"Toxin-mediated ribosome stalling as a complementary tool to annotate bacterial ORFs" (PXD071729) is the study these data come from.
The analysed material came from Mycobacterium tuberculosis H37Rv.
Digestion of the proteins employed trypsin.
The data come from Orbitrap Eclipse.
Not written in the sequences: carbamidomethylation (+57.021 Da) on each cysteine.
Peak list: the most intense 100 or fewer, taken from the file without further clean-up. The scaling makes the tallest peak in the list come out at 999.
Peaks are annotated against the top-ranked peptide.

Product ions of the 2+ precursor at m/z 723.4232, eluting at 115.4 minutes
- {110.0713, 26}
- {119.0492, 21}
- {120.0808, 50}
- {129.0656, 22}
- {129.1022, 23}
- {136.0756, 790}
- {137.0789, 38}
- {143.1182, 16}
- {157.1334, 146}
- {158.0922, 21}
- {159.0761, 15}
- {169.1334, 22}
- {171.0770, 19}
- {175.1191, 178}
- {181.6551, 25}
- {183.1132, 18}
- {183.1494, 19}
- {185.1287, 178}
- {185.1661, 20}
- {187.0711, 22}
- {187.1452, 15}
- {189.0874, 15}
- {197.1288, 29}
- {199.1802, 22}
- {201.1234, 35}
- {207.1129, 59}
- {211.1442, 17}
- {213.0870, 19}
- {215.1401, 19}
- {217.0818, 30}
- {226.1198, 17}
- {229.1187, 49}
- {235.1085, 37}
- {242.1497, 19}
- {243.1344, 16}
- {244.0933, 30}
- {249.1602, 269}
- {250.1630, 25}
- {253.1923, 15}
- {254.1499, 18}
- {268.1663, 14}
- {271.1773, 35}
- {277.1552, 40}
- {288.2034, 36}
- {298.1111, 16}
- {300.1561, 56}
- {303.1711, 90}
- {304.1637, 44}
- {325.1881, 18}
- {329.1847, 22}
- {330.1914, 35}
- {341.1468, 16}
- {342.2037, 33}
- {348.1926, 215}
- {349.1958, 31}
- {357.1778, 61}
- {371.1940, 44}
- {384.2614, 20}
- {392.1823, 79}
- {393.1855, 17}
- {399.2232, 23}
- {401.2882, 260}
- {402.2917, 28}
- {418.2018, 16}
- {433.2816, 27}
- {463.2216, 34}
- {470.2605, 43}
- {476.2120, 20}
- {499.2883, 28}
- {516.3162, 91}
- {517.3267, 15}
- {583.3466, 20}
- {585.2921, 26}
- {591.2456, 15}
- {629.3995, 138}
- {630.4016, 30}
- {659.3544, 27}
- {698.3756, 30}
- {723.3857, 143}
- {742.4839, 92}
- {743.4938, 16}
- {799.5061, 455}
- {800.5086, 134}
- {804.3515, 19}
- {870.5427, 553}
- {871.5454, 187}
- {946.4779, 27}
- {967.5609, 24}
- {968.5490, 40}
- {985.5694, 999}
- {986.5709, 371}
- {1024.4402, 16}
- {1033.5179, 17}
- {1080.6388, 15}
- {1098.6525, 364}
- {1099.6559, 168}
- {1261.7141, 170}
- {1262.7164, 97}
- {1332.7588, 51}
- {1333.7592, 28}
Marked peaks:
- y1+ +R, 175.1191
- y2+ +I, 288.2034
- y3+ +L, 401.2882
- y4+ +D, 516.3162
- y5+ +I, 629.3995
- y6+ +L, 742.4839
- y7+ +G, 799.5061
- y8+ +A, 870.5427
- y9+ +D, 985.5694
- y10+ +I, 1098.6525
- y11+ +Y, 1261.7141
- y12+ +A, 1332.7588
- b2+ +LA, 185.1287
- b3+ +Y, 348.1926
- y1-NH3+, 158.0922
- y2-NH3+, 271.1773
- y3-NH3+, 384.2614
- y4-NH3+, 499.2883
- y9-H2O+, 967.5609
- y9-NH3+, 968.5490
- y10-H2O+, 1080.6388
- a2+, 157.1334
- int AG, 129.0656
- int DA-CO, 159.0761
- int DA, 187.0711
- int ID-CO, 201.1234
- int AY-CO, 207.1129
- int ID, 229.1187
- int AY, 235.1085
- int AGL, 242.1497
- int DAG, 244.0933
- int YI-CO, 249.1602
- int YI, 277.1552
- int IDA, 300.1561
- int LID, 342.2037
- int IDAG, 357.1778
- int YID, 392.1823
- int GLID, 399.2232
- int AYID, 463.2216
- Imm-Y, 136.0756
- Imm-Y iso1, 137.0789
- int YI-CO iso1, 250.1630
- b3+ iso1, 349.1958
- int YID iso1, 393.1855
- y3+ iso1, 402.2917
- y5+ iso1, 630.4016
- y6+ iso1, 743.4938
- y7+ iso1, 800.5086
- y8+ iso1, 871.5454
- y9+ iso1, 986.5709
- y10+ iso1, 1099.6559
- y11+ iso1, 1262.7164
- y12+ iso1, 1333.7592
Candidates, best first:
1. LAYIDAGLIDLIR (99%)
PTMs: none | Share of listed intensity explained: 85% | Cleavages seen: 12 of 12 | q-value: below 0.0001 | Protein: DNA ADP-ribosyl glycohydrolase (darG, O53605) | Residues the ladder does not order: none